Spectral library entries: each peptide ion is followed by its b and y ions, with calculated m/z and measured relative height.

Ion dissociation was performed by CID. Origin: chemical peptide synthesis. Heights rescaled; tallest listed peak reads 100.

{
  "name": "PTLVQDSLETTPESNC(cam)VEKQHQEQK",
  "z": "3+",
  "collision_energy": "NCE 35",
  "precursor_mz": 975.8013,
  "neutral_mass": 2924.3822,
  "mz": [312.192, 411.260, 463.246, 527.767, 532.273, 539.319, 577.302, 654.346, 657.317, 669.331, 714.338, 741.378, 757.854, 797.390, 822.376, 854.462, 870.902, 921.426, 925.485, 983.504, 1036.471, 1054.528, 1084.552, 1093.013, 1129.036, 1136.529, 1153.596, 1185.600, 1194.043, 1197.566, 1258.072, 1307.606, 1313.627, 1326.116, 1364.148, 1390.146, 1411.695, 1414.672, 1740.797],
  "I": [6.7, 18.3, 1.7, 3.3, 8.3, 10.0, 6.7, 26.7, 13.3, 16.7, 5.0, 11.7, 13.3, 11.7, 3.3, 16.7, 85.0, 50.0, 13.3, 3.3, 65.0, 6.7, 8.3, 33.3, 13.3, 81.7, 5.0, 33.3, 100.0, 10.0, 13.3, 66.7, 3.3, 15.0, 3.3, 1.7, 8.3, 6.7, 6.7],
  "ion": ["b3", "b4", "y7++", "y8++", "y4", "b5", "y9++", "b6", "y10++", "y5", "y11++", "b7", "y12++", "y6", "y13++", "b8", "y14++", "y15++", "y7", "b9", "y17++", "y8", "b10", "y18++", "b20++", "y19++", "y9", "b11", "y20++", "b21++", "y21++", "y22++", "y10", "b23++", "y23++", "b24++", "b13", "y24++", "y14"]
}

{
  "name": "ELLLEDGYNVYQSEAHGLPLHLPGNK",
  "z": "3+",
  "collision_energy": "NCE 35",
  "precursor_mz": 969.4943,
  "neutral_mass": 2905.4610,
  "mz": [356.218, 415.230, 438.259, 469.302, 523.311, 528.314, 591.841, 598.345, 627.359, 665.373, 691.881, 713.372, 735.397, 770.393, 799.426, 875.510, 880.958, 930.492, 931.434, 933.456, 959.945, 987.513, 988.594, 1016.487, 1045.615, 1047.499, 1069.045, 1097.556, 1146.568, 1155.069, 1182.674, 1190.084, 1219.590, 1246.626, 1276.132, 1309.631, 1323.664, 1332.674, 1380.685],
  "I": [6.0, 7.0, 2.0, 3.0, 2.0, 2.0, 1.0, 3.0, 2.0, 2.0, 2.0, 3.0, 4.0, 2.0, 5.0, 12.0, 23.0, 10.0, 3.0, 5.0, 1.0, 24.0, 4.0, 3.0, 3.0, 1.0, 14.0, 56.0, 11.0, 94.0, 1.0, 2.0, 100.0, 10.0, 68.0, 2.0, 2.0, 23.0, 1.0],
  "ion": ["b3", "y4", "y8++", "b4", "y10++", "y5", "y11++", "b5", "y12++", "y6", "y13++", "b6", "y14++", "b7", "y15++", "y8", "y16++", "y17++", "b16++", "b8", "b17++", "y18++", "y9", "b18++", "y10", "b9", "y19++", "y20++", "b10", "y21++", "y11", "b21++", "y22++", "b22++", "y23++", "b11", "b24++", "y24++", "b25++"]
}

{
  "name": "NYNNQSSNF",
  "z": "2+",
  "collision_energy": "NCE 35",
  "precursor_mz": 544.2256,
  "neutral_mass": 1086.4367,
  "mz": [166.086, 278.114, 280.129, 367.161, 392.156, 454.193, 506.199, 582.252, 634.258, 696.295, 721.290, 808.322, 810.338, 922.365, 973.401],
  "I": [18.0, 8.0, 21.0, 18.0, 4.0, 99.0, 12.0, 10.0, 100.0, 8.0, 20.0, 17.0, 4.0, 32.0, 5.0],
  "ion": ["y1", "b2", "y2", "y3", "b3", "y4", "b4", "y5", "b5", "y6", "b6", "b7", "y7", "b8", "y8"]
}

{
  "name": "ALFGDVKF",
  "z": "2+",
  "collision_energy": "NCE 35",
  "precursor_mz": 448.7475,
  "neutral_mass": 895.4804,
  "mz": [166.086, 185.128, 294.181, 332.197, 356.687, 366.208, 389.218, 393.250, 413.229, 504.245, 508.277, 565.298, 603.314, 712.366, 731.409],
  "I": [22.2, 31.5, 5.6, 14.8, 31.5, 13.0, 7.4, 5.6, 5.6, 5.6, 1.9, 24.1, 14.8, 100.0, 46.3],
  "ion": ["y1", "b2", "y2", "b3", "y6++", "b7++", "b4", "y3", "y7++", "b5", "y4", "y5", "b6", "y6", "b7"]
}

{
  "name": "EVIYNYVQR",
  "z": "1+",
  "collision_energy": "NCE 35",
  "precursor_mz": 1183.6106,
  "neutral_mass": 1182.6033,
  "mz": [342.202, 402.246, 505.266, 565.309, 619.309, 679.352, 782.372, 842.416, 881.440, 955.500, 1009.499, 1054.568],
  "I": [2.0, 4.0, 2.0, 11.0, 7.0, 7.0, 16.0, 8.0, 3.0, 7.0, 3.0, 100.0],
  "ion": ["b3", "y3", "b4", "y4", "b5", "y5", "b6", "y6", "b7", "y7", "b8", "y8"]
}

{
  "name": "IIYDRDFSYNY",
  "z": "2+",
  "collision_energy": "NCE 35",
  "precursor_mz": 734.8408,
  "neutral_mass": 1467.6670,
  "mz": [227.175, 296.124, 390.239, 459.187, 505.266, 505.751, 546.219, 587.282, 621.757, 644.304, 661.367, 678.299, 693.288, 776.394, 808.315, 923.462, 964.416, 1010.494, 1079.443, 1173.557, 1242.506, 1287.600, 1355.590],
  "I": [11.0, 41.0, 4.0, 19.0, 5.0, 3.0, 25.0, 20.0, 33.0, 68.0, 15.0, 3.0, 7.0, 11.0, 5.0, 66.0, 6.0, 48.0, 11.0, 100.0, 63.0, 12.0, 1.0],
  "ion": ["b2", "y2", "b3", "y3", "b4", "b8++", "y4", "b9++", "y9++", "b10++", "b5", "y10++", "y5", "b6", "y6", "b7", "y7", "b8", "y8", "b9", "y9", "b10", "y10"]
}

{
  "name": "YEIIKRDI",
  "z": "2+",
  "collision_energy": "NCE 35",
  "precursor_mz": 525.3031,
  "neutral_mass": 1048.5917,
  "mz": [247.129, 266.166, 293.113, 322.708, 379.250, 402.242, 403.230, 406.197, 443.771, 459.756, 644.409, 757.493, 886.536, 918.504],
  "I": [2.0, 6.0, 78.0, 5.0, 100.0, 1.0, 43.0, 7.0, 16.0, 77.0, 52.0, 94.0, 5.0, 5.0],
  "ion": ["y2", "y4++", "b2", "y5++", "y6++", "b6++", "y3", "b3", "y7++", "b7++", "y5", "y6", "y7", "b7"]
}

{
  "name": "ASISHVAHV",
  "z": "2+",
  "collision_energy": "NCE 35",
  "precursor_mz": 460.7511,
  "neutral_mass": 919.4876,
  "mz": [159.076, 255.145, 272.160, 281.658, 325.174, 326.182, 359.193, 381.716, 402.212, 425.251, 496.251, 562.310, 595.320, 649.342, 666.357, 762.426, 803.416],
  "I": [3.0, 13.0, 1.0, 7.0, 17.0, 14.0, 6.0, 55.0, 100.0, 49.0, 5.0, 25.0, 9.0, 53.0, 14.0, 10.0, 6.0],
  "ion": ["b2", "y2", "b3", "y5++", "y6++", "y3", "b4", "y7++", "b8++", "y4", "b5", "y5", "b6", "y6", "b7", "y7", "b8"]
}

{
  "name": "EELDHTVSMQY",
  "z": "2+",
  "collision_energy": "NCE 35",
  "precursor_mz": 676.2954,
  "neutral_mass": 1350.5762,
  "mz": [259.092, 310.140, 372.177, 441.180, 456.209, 490.711, 521.729, 528.212, 547.253, 585.758, 611.774, 624.262, 627.281, 725.310, 728.328, 824.378, 865.387, 911.411, 980.414, 1042.451, 1093.498, 1170.510],
  "I": [4.0, 31.0, 2.0, 12.0, 2.0, 2.0, 12.0, 34.0, 4.0, 100.0, 1.0, 4.0, 3.0, 2.0, 2.0, 56.0, 2.0, 21.0, 6.0, 42.0, 6.0, 13.0],
  "ion": ["b2", "y2", "b3", "y3", "b8++", "y8++", "b9++", "y4", "y9++", "b10++", "y10++", "b5", "y5", "b6", "y6", "b7", "y7", "b8", "y8", "b9", "y9", "b10"]
}

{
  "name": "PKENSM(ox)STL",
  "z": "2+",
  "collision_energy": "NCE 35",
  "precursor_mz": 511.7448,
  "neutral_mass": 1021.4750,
  "mz": [226.155, 233.150, 235.124, 320.182, 352.158, 355.198, 395.674, 446.197, 463.218, 467.217, 469.241, 554.249, 556.273, 668.292, 703.308, 790.340, 797.335, 891.388, 925.430],
  "I": [56.0, 52.0, 12.0, 36.0, 8.0, 36.0, 16.0, 100.0, 16.0, 36.0, 44.0, 24.0, 28.0, 16.0, 88.0, 72.0, 28.0, 40.0, 20.0],
  "ion": ["b2", "y2", "b4++", "y3", "b6++", "b3", "b7++", "b8++", "y8++", "y4", "b4", "y5", "b5", "y6", "b6", "b7", "y7", "b8", "y8"]
}

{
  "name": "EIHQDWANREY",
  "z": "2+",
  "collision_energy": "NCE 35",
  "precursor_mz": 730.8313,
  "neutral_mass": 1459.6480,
  "mz": [380.193, 467.225, 508.251, 575.773, 581.268, 609.768, 623.278, 640.294, 652.305, 666.310, 809.358, 838.384, 880.395, 953.411, 994.438, 1081.470, 1150.539, 1218.529],
  "I": [13.3, 11.1, 6.7, 11.1, 15.6, 100.0, 22.2, 53.3, 20.0, 20.0, 4.4, 37.8, 6.7, 33.3, 4.4, 33.3, 6.7, 2.2],
  "ion": ["b3", "y3", "b4", "b9++", "y4", "y9++", "b5", "b10++", "y5", "y10++", "b6", "y6", "b7", "y7", "b8", "y8", "b9", "y9"]
}